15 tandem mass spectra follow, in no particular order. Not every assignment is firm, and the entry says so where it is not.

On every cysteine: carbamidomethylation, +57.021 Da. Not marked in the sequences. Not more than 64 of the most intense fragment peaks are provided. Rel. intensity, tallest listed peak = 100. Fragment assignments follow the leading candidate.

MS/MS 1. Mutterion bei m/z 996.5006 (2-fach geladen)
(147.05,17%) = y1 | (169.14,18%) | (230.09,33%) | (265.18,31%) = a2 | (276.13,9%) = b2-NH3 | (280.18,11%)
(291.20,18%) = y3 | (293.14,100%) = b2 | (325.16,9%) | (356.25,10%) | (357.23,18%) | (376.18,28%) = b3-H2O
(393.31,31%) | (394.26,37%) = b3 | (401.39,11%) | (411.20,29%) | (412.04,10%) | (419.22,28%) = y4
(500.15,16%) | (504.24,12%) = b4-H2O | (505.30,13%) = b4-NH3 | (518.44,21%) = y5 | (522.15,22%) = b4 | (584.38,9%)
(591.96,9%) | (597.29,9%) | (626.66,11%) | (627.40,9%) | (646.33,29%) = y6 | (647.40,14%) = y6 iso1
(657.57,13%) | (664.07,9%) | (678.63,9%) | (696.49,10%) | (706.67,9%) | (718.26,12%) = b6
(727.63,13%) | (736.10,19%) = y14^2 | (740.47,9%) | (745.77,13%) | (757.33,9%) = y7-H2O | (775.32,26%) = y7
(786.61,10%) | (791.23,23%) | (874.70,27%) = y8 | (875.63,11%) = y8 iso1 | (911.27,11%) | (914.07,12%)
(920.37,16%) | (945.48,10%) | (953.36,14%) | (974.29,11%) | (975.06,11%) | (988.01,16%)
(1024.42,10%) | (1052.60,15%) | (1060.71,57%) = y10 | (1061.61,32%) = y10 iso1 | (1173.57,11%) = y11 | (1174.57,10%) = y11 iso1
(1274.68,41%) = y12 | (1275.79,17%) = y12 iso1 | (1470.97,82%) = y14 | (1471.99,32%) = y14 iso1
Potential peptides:
1. YQ[+0.9840]TQPVTLGEVEQVQSGK [95%]
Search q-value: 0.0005; Taxon: Homo sapiens; Measured neutral mass: 1990.987 Da

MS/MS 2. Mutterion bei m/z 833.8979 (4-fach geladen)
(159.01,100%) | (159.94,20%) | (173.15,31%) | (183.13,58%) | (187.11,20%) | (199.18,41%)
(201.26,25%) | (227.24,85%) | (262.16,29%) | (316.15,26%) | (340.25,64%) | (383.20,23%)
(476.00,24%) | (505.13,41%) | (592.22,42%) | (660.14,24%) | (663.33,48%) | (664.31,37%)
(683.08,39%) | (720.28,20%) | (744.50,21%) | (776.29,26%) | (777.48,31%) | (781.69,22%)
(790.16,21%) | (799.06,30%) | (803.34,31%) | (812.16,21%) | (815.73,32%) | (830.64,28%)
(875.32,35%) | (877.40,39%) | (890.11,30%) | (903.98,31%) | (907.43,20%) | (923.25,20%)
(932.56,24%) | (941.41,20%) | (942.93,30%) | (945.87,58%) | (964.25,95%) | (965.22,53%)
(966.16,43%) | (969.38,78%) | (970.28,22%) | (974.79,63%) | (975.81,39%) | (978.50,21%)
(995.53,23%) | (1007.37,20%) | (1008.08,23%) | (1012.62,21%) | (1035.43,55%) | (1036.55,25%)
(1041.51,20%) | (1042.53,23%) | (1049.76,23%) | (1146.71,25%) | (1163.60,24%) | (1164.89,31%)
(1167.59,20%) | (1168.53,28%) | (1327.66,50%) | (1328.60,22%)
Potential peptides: no reliable match
Measured neutral mass: 3331.562 Da

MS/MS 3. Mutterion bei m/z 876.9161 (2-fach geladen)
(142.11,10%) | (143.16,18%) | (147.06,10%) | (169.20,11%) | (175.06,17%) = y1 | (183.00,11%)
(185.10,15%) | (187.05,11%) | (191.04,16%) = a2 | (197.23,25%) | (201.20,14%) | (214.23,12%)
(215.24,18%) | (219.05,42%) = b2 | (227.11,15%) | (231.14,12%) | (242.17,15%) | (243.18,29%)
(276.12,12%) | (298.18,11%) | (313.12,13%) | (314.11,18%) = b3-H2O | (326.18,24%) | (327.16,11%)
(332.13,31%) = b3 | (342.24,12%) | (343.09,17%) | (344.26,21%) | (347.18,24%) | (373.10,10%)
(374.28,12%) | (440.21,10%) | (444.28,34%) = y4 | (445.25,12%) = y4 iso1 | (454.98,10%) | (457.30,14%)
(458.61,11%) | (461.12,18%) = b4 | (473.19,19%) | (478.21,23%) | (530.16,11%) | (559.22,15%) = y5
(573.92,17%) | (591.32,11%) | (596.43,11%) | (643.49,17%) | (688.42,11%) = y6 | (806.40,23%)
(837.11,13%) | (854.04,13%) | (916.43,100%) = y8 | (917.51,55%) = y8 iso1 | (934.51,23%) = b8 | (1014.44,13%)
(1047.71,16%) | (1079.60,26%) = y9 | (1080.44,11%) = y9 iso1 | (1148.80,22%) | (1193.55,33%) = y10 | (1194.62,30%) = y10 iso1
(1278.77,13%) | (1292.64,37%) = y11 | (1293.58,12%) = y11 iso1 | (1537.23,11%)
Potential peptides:
1. SMLEVNYPMEN[+0.9840]GIVR [90%]
Taxon: Homo sapiens; Measured neutral mass: 1751.818 Da

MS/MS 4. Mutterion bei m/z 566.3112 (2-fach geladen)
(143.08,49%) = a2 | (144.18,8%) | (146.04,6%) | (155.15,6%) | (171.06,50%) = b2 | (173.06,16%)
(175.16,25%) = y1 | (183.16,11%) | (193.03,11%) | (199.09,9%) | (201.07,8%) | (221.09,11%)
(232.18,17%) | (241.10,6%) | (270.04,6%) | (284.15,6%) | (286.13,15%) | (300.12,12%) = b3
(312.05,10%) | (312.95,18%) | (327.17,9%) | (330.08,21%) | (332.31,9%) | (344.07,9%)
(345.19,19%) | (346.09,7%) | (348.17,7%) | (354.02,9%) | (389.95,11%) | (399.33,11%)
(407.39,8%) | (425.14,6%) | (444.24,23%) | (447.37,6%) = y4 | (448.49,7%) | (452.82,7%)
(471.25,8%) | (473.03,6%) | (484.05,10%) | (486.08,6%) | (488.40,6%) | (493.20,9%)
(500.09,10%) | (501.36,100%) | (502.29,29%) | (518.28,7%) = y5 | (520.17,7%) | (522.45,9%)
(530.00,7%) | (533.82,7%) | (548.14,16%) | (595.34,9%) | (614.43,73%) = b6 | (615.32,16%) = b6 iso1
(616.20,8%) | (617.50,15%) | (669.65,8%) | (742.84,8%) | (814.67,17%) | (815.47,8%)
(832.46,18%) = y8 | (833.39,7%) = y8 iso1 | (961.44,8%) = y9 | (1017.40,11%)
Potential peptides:
1. GLEGKQ[+0.9840]AGKSR [90%]
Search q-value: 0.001; Taxon: Homo sapiens; Measured neutral mass: 1130.608 Da

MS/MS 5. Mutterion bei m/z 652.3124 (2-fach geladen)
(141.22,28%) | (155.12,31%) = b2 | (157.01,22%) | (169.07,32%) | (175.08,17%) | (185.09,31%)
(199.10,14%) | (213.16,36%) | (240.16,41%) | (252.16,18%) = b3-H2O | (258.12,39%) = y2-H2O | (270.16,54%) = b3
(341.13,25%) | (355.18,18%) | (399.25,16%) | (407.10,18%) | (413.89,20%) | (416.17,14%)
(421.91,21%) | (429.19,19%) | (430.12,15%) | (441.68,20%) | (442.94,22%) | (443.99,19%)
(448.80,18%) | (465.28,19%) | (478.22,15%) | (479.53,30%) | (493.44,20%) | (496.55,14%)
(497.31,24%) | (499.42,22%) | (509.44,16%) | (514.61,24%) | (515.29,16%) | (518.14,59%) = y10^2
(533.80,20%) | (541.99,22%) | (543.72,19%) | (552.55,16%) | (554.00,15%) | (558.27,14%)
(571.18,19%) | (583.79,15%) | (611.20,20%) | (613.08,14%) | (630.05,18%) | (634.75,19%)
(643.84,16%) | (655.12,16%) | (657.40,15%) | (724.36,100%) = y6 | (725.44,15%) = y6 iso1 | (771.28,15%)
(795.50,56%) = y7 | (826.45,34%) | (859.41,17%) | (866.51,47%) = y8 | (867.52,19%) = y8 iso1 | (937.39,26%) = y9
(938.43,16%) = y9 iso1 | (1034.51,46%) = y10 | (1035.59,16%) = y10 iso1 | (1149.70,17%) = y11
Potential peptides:
1. GPDPAAAPYSTQ[+0.9840]K [95%]
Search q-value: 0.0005; Taxon: Homo sapiens; Measured neutral mass: 1302.610 Da

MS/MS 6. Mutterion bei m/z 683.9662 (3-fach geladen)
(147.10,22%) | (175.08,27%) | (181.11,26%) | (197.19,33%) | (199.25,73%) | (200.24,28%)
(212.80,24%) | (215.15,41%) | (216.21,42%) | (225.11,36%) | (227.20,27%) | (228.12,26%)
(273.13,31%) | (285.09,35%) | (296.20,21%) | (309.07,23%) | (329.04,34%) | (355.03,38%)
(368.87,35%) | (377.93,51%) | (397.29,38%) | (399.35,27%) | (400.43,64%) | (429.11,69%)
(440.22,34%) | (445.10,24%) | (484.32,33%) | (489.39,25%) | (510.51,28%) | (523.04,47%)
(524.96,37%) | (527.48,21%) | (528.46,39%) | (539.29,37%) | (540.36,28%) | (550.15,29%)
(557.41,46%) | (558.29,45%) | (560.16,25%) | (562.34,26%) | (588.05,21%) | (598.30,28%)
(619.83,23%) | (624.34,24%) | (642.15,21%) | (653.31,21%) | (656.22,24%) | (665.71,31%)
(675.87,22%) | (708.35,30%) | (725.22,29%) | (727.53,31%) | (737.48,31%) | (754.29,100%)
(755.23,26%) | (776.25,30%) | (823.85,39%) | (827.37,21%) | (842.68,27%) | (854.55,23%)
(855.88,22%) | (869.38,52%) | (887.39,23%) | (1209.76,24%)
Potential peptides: unknown
Measured neutral mass: 2048.877 Da

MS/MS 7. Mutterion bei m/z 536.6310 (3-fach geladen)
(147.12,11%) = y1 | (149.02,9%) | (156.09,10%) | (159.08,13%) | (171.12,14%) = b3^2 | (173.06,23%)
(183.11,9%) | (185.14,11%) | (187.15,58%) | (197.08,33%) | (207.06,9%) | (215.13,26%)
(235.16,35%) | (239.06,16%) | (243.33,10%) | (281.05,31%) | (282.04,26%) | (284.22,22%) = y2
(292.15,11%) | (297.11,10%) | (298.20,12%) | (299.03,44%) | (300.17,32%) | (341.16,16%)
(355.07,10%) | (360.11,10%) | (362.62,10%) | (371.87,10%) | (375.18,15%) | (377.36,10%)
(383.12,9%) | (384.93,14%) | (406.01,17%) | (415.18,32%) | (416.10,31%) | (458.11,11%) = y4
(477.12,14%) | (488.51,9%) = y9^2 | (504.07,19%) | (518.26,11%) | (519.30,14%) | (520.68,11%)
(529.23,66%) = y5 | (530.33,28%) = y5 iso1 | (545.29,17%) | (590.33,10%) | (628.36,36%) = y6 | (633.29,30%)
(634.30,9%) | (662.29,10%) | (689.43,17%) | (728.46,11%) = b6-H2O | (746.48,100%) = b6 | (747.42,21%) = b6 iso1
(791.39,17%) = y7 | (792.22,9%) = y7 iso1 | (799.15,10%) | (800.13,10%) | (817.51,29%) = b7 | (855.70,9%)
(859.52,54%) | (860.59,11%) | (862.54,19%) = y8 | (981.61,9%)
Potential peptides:
1. KVIQ[+0.9840]YLAYVASSHK [95%]
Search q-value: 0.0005; Taxon: Homo sapiens; Measured neutral mass: 1606.871 Da

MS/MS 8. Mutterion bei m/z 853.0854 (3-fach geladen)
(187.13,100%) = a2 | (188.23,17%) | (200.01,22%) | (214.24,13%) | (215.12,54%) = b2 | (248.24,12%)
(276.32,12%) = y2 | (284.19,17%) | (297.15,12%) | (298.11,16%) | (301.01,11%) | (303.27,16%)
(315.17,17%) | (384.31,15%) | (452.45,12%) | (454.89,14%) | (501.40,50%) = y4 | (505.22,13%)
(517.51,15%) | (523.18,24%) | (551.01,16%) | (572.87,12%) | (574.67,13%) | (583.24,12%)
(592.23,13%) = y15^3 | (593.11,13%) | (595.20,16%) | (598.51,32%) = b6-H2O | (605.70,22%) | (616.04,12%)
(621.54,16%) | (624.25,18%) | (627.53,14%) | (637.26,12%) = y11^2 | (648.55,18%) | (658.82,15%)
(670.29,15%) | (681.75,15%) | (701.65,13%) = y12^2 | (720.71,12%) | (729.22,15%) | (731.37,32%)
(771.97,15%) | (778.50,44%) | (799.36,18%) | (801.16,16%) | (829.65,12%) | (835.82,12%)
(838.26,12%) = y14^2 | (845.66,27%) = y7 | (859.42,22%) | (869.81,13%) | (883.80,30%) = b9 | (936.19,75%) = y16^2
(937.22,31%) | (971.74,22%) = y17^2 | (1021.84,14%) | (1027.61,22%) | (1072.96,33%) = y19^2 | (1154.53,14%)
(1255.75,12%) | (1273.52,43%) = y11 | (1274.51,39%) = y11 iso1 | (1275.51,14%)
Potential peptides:
1. TIAQTTAPVSWKPQ[+0.9840]DSSEQPQEK [80%]
2. TIAQTTAPVSWKPQDSSEQ[+0.9840]PQEK [15%]
Taxon: Homo sapiens; Measured neutral mass: 2556.234 Da

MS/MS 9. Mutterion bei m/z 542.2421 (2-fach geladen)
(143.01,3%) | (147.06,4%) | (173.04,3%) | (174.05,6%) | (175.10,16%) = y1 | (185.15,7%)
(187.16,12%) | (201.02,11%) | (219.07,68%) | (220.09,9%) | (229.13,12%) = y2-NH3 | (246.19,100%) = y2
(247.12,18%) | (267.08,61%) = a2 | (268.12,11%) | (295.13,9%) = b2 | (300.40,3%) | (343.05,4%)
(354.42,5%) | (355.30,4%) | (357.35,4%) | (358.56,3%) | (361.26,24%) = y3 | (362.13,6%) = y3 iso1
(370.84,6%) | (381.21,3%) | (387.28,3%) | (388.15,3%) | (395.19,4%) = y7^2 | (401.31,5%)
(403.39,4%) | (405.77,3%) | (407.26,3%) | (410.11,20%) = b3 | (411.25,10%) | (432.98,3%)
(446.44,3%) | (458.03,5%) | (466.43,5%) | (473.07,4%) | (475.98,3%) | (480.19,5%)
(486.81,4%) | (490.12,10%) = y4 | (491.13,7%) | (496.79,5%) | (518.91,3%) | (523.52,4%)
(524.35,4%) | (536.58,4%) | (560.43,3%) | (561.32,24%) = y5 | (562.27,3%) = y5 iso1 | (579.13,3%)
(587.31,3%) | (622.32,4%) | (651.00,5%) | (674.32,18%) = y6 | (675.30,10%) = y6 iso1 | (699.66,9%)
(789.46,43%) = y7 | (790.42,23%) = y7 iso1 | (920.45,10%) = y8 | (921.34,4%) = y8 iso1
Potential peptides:
1. YMDLAEN[+0.9840]AR [99%]
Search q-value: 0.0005; Taxon: Homo sapiens; Measured neutral mass: 1082.470 Da

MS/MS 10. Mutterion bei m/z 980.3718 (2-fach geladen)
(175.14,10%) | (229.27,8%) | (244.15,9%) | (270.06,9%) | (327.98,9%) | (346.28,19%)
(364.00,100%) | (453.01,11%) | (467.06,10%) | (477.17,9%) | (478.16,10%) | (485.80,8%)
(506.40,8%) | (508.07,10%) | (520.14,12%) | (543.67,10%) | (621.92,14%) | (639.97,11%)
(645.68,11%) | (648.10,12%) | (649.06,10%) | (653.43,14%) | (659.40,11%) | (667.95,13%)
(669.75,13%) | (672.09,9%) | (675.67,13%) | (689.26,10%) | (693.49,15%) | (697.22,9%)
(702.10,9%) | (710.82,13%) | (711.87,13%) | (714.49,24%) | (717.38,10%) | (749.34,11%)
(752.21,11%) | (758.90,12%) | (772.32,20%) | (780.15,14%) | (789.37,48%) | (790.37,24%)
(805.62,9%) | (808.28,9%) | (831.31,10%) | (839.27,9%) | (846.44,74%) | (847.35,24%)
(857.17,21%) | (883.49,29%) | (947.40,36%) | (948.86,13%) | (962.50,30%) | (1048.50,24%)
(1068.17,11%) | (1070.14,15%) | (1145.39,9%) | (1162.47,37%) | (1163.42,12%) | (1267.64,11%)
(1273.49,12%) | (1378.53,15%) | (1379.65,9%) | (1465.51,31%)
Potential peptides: unassigned
Measured neutral mass: 1958.729 Da

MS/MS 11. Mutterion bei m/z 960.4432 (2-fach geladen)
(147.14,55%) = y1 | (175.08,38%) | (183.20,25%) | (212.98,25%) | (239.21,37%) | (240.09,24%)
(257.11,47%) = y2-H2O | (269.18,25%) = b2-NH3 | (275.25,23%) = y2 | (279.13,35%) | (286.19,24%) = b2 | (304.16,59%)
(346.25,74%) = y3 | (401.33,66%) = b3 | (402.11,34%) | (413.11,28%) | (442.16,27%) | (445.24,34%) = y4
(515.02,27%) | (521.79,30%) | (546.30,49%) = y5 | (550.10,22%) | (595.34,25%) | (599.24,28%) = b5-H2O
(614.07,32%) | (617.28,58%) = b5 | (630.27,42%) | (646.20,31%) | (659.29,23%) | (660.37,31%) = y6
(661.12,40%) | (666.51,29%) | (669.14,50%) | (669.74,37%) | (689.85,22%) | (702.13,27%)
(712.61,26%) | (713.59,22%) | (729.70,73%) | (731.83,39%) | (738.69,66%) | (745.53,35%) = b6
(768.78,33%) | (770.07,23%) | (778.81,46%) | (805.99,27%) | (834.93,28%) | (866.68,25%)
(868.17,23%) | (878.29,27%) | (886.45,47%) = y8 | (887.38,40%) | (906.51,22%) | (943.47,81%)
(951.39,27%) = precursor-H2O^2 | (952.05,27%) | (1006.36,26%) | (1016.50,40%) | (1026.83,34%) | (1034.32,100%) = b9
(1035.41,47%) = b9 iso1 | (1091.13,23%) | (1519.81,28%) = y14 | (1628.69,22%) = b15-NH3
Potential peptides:
1. ERN[+0.9840]TDQASMPENTVAQK [95%]
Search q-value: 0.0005; Taxon: Homo sapiens; Measured neutral mass: 1918.872 Da

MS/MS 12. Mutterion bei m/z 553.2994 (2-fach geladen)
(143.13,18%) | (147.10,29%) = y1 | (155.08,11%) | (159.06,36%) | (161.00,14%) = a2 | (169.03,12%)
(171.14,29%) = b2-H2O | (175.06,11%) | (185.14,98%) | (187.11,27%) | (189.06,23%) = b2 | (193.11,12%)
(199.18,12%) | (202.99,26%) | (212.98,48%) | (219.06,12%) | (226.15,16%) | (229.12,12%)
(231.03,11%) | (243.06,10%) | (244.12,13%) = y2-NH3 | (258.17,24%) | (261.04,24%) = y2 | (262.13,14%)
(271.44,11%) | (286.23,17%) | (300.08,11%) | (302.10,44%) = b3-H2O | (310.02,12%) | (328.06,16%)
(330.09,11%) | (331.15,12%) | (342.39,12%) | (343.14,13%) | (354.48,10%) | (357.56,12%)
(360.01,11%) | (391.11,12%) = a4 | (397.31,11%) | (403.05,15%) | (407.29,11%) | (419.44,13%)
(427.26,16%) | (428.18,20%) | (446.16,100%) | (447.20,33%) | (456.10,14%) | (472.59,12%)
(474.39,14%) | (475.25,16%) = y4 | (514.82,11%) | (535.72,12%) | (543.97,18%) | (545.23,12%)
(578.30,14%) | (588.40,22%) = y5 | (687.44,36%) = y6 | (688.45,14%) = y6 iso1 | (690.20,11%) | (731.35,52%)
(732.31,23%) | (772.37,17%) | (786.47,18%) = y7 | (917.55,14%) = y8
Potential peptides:
1. TSMVVLN[+0.9840]VNK [95%]
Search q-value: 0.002; Taxon: Homo sapiens; Measured neutral mass: 1104.584 Da

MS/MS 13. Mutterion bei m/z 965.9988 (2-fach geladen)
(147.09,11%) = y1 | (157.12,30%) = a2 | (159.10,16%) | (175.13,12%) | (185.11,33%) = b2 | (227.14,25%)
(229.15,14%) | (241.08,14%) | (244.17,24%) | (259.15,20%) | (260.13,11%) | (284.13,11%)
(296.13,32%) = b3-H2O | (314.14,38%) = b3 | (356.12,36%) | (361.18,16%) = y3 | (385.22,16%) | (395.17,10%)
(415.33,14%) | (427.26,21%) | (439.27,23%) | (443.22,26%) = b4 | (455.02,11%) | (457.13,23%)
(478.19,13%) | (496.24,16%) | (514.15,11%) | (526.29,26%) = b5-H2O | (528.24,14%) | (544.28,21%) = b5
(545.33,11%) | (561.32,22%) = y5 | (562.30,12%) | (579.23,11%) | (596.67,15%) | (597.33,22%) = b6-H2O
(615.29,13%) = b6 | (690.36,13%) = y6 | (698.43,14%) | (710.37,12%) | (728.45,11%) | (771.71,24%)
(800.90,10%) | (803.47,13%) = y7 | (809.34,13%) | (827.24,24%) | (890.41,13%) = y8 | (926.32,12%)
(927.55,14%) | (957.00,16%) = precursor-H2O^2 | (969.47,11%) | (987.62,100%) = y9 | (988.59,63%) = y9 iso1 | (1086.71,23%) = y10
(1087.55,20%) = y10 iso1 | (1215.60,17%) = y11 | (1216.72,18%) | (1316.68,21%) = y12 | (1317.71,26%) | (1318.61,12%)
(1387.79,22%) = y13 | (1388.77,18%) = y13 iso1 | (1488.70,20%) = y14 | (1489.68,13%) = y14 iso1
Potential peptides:
1. SPEETATQ[+0.9840]VPSLESLTLK [98%]
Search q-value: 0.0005; Taxon: Homo sapiens; Measured neutral mass: 1929.983 Da

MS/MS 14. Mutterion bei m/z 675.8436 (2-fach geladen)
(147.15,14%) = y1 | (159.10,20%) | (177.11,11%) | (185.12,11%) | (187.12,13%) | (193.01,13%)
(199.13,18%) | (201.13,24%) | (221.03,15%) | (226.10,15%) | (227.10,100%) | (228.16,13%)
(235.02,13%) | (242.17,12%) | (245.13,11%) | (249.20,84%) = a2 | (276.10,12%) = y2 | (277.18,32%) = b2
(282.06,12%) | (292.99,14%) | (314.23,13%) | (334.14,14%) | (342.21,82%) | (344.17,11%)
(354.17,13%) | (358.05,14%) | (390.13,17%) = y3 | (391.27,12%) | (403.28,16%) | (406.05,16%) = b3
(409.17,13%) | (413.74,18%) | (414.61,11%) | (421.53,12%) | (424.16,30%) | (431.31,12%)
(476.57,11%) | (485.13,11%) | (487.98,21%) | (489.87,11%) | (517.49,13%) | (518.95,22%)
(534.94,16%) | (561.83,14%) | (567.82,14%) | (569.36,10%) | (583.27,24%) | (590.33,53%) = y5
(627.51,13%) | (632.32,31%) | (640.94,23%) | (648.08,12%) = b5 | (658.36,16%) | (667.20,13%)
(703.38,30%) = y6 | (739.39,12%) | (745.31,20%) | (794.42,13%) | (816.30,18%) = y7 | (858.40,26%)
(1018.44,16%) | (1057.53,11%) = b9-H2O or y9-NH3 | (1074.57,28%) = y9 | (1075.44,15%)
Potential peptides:
1. LYEQ[+0.9840]ILAENEK [99%]
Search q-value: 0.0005; Taxon: Homo sapiens; Measured neutral mass: 1349.673 Da

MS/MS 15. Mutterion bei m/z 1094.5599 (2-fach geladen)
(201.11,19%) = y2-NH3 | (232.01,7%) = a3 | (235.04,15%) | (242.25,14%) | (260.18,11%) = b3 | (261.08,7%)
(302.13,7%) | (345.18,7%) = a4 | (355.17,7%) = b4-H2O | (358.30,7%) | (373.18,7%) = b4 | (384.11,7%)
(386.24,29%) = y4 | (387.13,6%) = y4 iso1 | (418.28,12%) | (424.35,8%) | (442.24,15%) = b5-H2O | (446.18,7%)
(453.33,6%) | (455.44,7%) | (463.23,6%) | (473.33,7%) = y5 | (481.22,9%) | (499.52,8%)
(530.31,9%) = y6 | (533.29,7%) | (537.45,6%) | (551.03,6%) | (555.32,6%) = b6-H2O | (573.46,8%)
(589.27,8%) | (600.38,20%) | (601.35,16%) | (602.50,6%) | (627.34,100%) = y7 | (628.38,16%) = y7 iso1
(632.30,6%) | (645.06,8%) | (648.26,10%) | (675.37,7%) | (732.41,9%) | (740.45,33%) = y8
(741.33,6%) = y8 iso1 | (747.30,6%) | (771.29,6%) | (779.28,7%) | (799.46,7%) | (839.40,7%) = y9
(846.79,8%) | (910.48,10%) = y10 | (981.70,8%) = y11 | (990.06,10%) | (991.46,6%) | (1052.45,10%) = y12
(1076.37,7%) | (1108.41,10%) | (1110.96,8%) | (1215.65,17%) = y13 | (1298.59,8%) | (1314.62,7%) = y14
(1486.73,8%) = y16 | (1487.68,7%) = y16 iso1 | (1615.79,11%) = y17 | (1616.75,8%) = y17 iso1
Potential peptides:
1. DSGISLEN[+0.9840]GVYAAAVLPGSPAAK [98%]
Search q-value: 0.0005; Taxon: Homo sapiens; Measured neutral mass: 2187.105 Da

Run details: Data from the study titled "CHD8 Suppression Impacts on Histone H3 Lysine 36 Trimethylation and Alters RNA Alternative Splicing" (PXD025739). Species sampled: Homo sapiens. Enzyme used for proteolysis: trypsin. The instrument was Orbitrap Fusion, and the fragmentation method was HCD. Expect fragment mass errors of up to 0.5 m/z.